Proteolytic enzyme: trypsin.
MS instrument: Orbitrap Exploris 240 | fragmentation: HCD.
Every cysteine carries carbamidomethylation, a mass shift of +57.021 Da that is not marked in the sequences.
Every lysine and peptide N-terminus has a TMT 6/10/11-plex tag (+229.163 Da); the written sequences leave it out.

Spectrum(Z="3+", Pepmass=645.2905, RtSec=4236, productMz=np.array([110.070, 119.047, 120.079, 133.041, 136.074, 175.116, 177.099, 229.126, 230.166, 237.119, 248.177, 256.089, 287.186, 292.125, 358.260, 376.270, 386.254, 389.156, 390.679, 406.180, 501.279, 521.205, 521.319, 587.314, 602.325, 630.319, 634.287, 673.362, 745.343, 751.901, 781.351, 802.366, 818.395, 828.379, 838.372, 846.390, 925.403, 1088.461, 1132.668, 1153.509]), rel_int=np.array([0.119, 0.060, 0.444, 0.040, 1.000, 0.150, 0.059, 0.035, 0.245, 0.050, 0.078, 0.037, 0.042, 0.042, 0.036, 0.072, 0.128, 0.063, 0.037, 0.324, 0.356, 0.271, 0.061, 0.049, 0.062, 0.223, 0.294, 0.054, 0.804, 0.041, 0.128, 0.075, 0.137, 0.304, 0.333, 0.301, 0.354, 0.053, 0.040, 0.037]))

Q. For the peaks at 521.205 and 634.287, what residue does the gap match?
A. Observed 113.082, residue mass 113.084, matched to leucine or isoleucine (L/I).

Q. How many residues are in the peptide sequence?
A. The peptide is 15 residues long.

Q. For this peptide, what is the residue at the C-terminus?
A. R, arginine.

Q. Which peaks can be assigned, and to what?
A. 175.116 = y1, 406.180 = y3, 521.205 = y4, 634.287 = y5, 781.351 = y6, 838.372 = y7, 925.403 = y8, 1088.461 = y9, 287.186 = b1, 386.254 = b2, 501.279 = b3, 630.319 = b4, 745.343 = b5, 846.390 = b6, 1153.509 = b9, 229.126 = y2-NH3, 389.156 = y3-NH3, 828.379 = b6-H2O, 358.260 = a2, 602.325 = a4, 818.395 = a6, 292.125 = internal SGF, 120.079 = immonium F, 133.041 = immonium C(cam), 136.074 = immonium Y, 230.166 = tag ion

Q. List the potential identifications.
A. GVN[+0.9840]EDTYSGFLDCAR
How sure: near certain, 99%
Close rivals: n/a

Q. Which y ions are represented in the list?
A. y1, y3, y4, y5, y6, y7, y8 and y9.